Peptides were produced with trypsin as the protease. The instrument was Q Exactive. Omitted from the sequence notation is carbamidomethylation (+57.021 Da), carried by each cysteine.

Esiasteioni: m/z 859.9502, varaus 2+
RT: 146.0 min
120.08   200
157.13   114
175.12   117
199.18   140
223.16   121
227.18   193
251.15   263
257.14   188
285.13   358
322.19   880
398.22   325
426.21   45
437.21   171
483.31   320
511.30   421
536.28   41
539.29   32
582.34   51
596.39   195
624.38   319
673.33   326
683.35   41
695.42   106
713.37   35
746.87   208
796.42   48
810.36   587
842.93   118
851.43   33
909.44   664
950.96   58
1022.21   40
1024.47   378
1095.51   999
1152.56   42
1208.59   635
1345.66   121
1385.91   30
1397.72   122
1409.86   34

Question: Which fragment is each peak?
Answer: 120.08 F immonium, 175.12 y1, 199.18 a2, 223.16 HL-CO internal, 227.18 b2, 251.15 HL internal, 257.14 FH-CO internal, 285.13 FH internal, 322.19 y2, 398.22 LFH internal, 437.21 y3, 483.31 a4, 511.30 b4, 596.39 a5, 624.38 b5, 673.33 y11++, 695.42 b6, 746.87 y12++, 851.43 precursor-NH3++, 909.44 y7, 1024.47 y8, 1095.51 y9, 1208.59 y10, 1345.66 y11, 1397.72 b12

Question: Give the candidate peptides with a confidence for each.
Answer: ILFHLADVPFEDFR [almost certain]

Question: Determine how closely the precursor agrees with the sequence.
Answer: The calculated m/z comes out at 859.9487, for an error of +1.8 ppm.

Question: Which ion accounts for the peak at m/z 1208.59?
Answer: m/z 1208.59 is identified as y10, representing the last 10 residues (LADVPFEDFR), charge 1+.

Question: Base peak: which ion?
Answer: m/z 1095.51, ion y9, the last 9 residues (ADVPFEDFR), charge 1+.